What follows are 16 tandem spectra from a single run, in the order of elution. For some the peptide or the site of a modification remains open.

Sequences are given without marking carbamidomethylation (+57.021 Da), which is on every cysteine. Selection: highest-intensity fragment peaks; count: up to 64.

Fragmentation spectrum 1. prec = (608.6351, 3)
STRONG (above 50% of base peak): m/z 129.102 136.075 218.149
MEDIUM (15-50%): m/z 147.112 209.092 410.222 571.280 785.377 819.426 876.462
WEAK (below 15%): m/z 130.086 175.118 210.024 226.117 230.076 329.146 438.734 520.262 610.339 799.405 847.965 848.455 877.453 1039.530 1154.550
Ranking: {"NKDNVVDYGPNFKDAK": "90%"}
Peak annotations: 129.10 is y1-H2O | 218.15 is y2 | 136.08 is immonium Y | 571.28 is b5 | 785.38 is b7 | 147.11 is y1 | 876.46 is y8 | 819.43 is y7 | 410.22 is y7(2+) | 520.26 is y9(2+) | 1154.55 is y10 | 226.12 is b2-NH3 | 230.08 is internal-DN | 130.09 is y1-NH3 | 329.15 is internal-DNV | 438.73 is y8(2+) | 1039.53 is y9

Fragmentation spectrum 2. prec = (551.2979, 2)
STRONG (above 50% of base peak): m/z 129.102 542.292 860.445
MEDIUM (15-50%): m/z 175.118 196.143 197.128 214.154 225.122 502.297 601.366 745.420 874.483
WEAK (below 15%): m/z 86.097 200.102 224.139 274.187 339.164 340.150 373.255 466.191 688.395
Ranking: {"QLDGSVEVVR": "99%"}
Peak annotations: 542.29 is precursor-H2O(2+) | 860.45 is y8 | 502.30 is y4 | 214.15 is a2 | 745.42 is y7 | 601.37 is y5 | 175.12 is y1 | 225.12 is b2-NH3 | 86.10 is immonium L/I | 373.26 is y3 | 688.40 is y6 | 224.14 is b2-H2O | 274.19 is y2 | 340.15 is b3-NH3 | 339.16 is b3-H2O

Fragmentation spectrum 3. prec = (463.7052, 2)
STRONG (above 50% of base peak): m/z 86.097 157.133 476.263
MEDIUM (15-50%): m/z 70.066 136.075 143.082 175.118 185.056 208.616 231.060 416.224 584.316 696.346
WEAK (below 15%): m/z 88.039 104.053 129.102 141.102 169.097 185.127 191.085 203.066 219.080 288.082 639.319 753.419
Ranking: {"DDGYGMIR": "99%"}
Peak annotations: 86.10 is immonium L/I | 476.26 is y4 | 696.35 is y6 | 175.12 is y1 | 136.08 is immonium Y | 231.06 is b2 | 203.07 is a2 | 104.05 is immonium M | 88.04 is a1 | 288.08 is b3 | 639.32 is y5

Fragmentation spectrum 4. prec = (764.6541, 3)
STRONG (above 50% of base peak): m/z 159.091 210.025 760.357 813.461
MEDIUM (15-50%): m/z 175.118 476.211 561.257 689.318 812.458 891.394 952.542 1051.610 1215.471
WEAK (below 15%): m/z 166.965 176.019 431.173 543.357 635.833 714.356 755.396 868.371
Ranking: {"MGEVHDGAATMDWMAQEQER": "90%"}
Peak annotations: 760.36 is y6 | 159.09 is immonium W | 1215.47 is b12 | 689.32 is y5 | 891.39 is y7 | 175.12 is y1 | 561.26 is y4

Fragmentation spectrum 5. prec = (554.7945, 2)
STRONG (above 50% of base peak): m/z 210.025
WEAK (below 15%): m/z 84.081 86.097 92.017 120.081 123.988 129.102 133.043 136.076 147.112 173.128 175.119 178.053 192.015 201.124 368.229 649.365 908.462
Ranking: {"SICVNFGLAK": "90%"}
Peak annotations: 173.13 is a2 | 86.10 is immonium L/I | 908.46 is y8 | 133.04 is immonium C(cam) | 201.12 is b2 | 649.37 is y6 | 129.10 is y1-H2O | 84.08 is immonium K-NH3 | 120.08 is immonium F | 147.11 is y1

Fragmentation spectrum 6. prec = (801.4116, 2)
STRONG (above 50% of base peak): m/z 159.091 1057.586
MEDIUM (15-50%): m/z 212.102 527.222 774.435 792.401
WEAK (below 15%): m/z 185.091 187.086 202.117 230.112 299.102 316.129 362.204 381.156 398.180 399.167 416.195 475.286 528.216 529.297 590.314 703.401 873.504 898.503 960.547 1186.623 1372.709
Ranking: {"QTWEPSVALDLNTK": "99%"}
Peak annotations: 1057.59 is y10 | 159.09 is immonium W | 792.40 is precursor-H2O(2+) | 774.44 is y7 | 212.10 is b2-H2O | 527.22 is b4-H2O | 316.13 is internal-WE | 230.11 is b2 | 475.29 is y4 | 529.30 is y10(2+) | 185.09 is internal-PS | 1372.71 is y12 | 399.17 is b3-NH3 | 590.31 is y5 | 1186.62 is y11 | 202.12 is a2 | 362.20 is y3 | 703.40 is y6 | 398.18 is b3-H2O | 416.20 is b3 | 873.50 is y8

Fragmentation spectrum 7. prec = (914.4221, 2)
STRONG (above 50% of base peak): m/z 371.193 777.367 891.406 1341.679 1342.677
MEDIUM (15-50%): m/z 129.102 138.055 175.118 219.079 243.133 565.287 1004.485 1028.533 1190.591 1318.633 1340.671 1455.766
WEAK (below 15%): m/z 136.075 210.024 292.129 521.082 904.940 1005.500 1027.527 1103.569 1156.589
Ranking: {"AM[Oxidation]YQQSVINPDGFWR": "90%"}
Peak annotations: 777.37 is y6 | 891.41 is y7 | 1190.59 is y10 | 565.29 is y4 | 1004.49 is y8 | 219.08 is b2 | 175.12 is y1 | 136.08 is immonium Y | 292.13 is internal-YQ | 1103.57 is y9

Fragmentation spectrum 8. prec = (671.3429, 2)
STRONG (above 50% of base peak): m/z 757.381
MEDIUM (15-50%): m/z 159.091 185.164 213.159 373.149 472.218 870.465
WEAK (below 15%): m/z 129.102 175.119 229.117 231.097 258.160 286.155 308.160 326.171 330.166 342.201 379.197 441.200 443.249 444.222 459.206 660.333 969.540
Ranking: {"ADWVLPGLEEGR": "90%"}
Peak annotations: 757.38 is y7 | 159.09 is immonium W | 373.15 is b3 | 870.47 is y8 | 213.16 is internal-VL | 185.16 is internal-VL-CO | 472.22 is b4 | 969.54 is y9 | 258.16 is internal-WV-CO | 444.22 is a4 | 286.16 is internal-WV | 660.33 is y6 | 379.20 is y7(2+) | 175.12 is y1

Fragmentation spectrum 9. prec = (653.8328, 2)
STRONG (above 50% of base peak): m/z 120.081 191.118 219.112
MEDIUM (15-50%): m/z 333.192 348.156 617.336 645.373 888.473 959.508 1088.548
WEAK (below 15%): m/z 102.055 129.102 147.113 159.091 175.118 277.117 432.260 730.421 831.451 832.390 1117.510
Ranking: {"AFEAGWGGVVWK": "99%"}
Peak annotations: 191.12 is a2 | 219.11 is b2 | 120.08 is immonium F | 888.47 is y8 | 645.37 is y6 | 348.16 is b3 | 959.51 is y9 | 333.19 is y2 | 1088.55 is y10 | 432.26 is y3 | 159.09 is immonium W | 831.45 is y7 | 147.11 is y1 | 129.10 is y1-H2O | 102.06 is immonium E | 277.12 is internal-FE

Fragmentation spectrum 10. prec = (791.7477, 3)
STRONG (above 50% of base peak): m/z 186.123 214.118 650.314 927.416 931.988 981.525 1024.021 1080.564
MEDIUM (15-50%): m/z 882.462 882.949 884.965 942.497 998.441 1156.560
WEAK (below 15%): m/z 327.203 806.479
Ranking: {"NVIYDAGPDVLKVIEAERDEK": "60%"}
Peak annotations: 1024.02 is y18(2+) | 186.12 is a2 | 1080.56 is y19(2+) | 927.42 is b9-H2O | 214.12 is b2 | 942.50 is y17(2+) | 327.20 is b3

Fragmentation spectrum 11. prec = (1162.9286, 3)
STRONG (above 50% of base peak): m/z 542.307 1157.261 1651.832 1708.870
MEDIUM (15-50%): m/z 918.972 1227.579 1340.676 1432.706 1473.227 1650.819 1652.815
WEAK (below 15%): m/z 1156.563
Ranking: {"RAVEGTEFSILNDAFKGPTLIAFSNEHPGAAAR": "90%"}
Peak annotations: 1157.26 is precursor-NH3(3+) | 1708.87 is y17 | 1651.83 is y16 | 542.31 is y6 | 1227.58 is y12 | 1650.82 is b15 | 918.97 is y18(2+) | 1340.68 is y13 | 1432.71 is b13 | 1473.23 is b27(2+) | 1156.56 is y11

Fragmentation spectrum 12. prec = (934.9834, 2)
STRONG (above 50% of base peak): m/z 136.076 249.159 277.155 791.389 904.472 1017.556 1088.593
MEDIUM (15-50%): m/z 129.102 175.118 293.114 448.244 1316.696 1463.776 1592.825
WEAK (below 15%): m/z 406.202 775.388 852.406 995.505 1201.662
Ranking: {"LYEFDLALLSQQSDVK": "99%"}
Peak annotations: 791.39 is y7 | 1088.59 is y10 | 249.16 is a2 | 277.16 is b2 | 904.47 is y8 | 1017.56 is y9 | 136.08 is immonium Y | 448.24 is y4 | 129.10 is y1-H2O | 1463.78 is y13 | 1592.83 is y14 | 1316.70 is y12 | 293.11 is internal-YE | 1201.66 is y11 | 406.20 is b3 | 852.41 is b7

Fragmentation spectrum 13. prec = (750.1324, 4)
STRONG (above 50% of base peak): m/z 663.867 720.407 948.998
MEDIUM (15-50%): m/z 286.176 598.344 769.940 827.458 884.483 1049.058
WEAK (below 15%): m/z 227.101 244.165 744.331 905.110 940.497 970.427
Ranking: {"ALTPECTQSIENDVLMIENRPINALR": "90%"}
Peak annotations: 720.41 is y12(2+) | 949.00 is y16(2+) | 663.87 is y11(2+) | 884.48 is y15(2+) | 769.94 is y13(2+) | 598.34 is y10(2+) | 1049.06 is y18(2+) | 827.46 is y14(2+) | 286.18 is b3 | 970.43 is b9-H2O | 940.50 is y16-NH3(2+) | 227.10 is internal-PE

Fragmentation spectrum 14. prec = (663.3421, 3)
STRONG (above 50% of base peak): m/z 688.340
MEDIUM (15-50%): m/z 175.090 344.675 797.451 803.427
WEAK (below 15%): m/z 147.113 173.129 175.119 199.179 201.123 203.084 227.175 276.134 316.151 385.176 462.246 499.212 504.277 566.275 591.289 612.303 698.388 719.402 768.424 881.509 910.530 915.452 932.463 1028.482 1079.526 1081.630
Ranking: {"LLDSLFPSAENIPETWR": "90%"}
Peak annotations: 688.34 is y5 | 344.68 is y5(2+) | 499.21 is internal-PSAEN | 199.18 is a2 | 175.12 is y1 | 462.25 is y3 | 591.29 is y4 | 316.15 is internal-LDS | 768.42 is b7-H2O | 201.12 is internal-SL | 173.13 is internal-SL-CO | 227.18 is b2
Another precursor seems to contribute: VLRDDVVIFEGELESLR/3 at m/z 663.70, with 504.28 is y4 | 797.45 is b7 | 803.43 is y7 | 910.53 is b8 | 932.46 is y8

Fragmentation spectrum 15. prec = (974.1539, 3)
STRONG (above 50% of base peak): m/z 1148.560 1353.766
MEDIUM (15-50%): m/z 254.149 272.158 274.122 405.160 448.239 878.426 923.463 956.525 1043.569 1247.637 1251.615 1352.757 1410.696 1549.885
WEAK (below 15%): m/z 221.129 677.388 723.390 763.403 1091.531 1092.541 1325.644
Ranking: {"GLTFGGNLAATAHDAIYVGNVDMALAETK": "90%"}
Peak annotations: 1148.56 is y11 | 1251.62 is y25(2+) | 1410.70 is y13 | 1247.64 is y12 | 878.43 is y8 | 272.16 is b3 | 254.15 is b3-H2O | 448.24 is y4 | 763.40 is y7 | 1091.53 is y10

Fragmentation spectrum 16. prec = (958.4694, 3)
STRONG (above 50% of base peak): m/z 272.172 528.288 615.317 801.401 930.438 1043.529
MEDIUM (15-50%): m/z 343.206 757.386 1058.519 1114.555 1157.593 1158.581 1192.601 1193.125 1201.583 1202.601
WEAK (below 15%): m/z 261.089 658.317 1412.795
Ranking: {"ALAECLVSDVVVTDEASAIEWSGQAPR": "99%"}
Peak annotations: 930.44 is y8 | 801.40 is y7 | 1043.53 is y9 | 615.32 is y6 | 528.29 is y5 | 272.17 is y2 | 1157.59 is b11 | 1058.52 is b10 | 757.39 is b7 | 1201.58 is y11 | 343.21 is y3 | 1114.56 is y10 | 658.32 is b6

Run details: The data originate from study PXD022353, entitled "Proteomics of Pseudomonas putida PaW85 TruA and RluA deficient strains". Derived from Pseudomonas putida KT2440. Experimental condition: strain: PaW85 (KT2440 isogenic); material: whole cells; genotype: truA deletion; medium: M9 glucose + casamino acids; time: mid-log phase. Peptides were produced with trypsin as the protease. Acquisition instrument: LTQ Orbitrap XL.